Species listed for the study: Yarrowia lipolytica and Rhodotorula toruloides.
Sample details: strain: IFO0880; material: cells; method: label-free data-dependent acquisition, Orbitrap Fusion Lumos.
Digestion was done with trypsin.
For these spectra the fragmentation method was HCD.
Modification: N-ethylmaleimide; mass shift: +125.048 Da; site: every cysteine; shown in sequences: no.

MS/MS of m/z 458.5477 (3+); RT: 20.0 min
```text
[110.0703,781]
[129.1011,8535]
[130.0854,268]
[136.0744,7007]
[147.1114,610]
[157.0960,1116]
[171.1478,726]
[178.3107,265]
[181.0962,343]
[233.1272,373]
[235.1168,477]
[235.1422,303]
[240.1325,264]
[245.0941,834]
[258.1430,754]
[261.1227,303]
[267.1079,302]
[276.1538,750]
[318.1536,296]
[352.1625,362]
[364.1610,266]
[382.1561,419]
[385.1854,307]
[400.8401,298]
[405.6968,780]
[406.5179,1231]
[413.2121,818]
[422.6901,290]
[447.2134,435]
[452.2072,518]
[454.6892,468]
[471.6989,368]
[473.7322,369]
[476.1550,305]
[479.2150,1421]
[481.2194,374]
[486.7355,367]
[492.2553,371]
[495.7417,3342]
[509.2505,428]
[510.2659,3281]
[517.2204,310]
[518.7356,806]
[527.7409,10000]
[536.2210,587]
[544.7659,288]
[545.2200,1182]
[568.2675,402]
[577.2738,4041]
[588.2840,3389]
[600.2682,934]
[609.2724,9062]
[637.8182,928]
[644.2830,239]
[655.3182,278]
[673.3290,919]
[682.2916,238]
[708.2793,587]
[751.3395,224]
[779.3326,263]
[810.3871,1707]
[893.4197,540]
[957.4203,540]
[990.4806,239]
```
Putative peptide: GVYPM(ox)HYPHEK (confidence 99%)
Chemical formula: C63H88N16O17S; Mass error: -1.6 ppm; Explained intensity: 83%; Bond coverage: 9 of 10; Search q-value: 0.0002; Measured neutral mass: 1372.621 Da; Order taken from the database: G1-V2
Peak assignments: imm. H at 110.0703; a2 at 129.1011; y1-NH3 at 130.0854; imm. Y at 136.0744; y1 at 147.1114; b2 at 157.0960; internal YP-CO at 233.1272; internal PH at 235.1168; internal PM(ox) at 245.0941; y2-H2O at 258.1430; internal YP at 261.1227; internal HE at 267.1079; y2 at 276.1538; y8+++ at 352.1625; internal PHE at 364.1610; internal PM(ox)H at 382.1561; y6++ at 405.6968; y9+++ at 406.5179; y3 at 413.2121; y7-CH4SO++ at 447.2134; y7++ at 479.2150; b8++ at 481.2194; y4-H2O at 492.2553; y8-CH4SO++ at 495.7417; y4 at 510.2659; y8-H2O++ at 518.7356; y8++ at 527.7409; internal YPM(ox)H at 545.2200; y9-CH4SO++ at 577.2738; y9-H2O++ at 600.2682; y9++ at 609.2724; y5-H2O at 655.3182; y5 at 673.3290; internal PM(ox)HYPH at 779.3326; y6 at 810.3871; y7-CH4SO at 893.4197; y7 at 957.4203; y8-CH4SO at 990.4806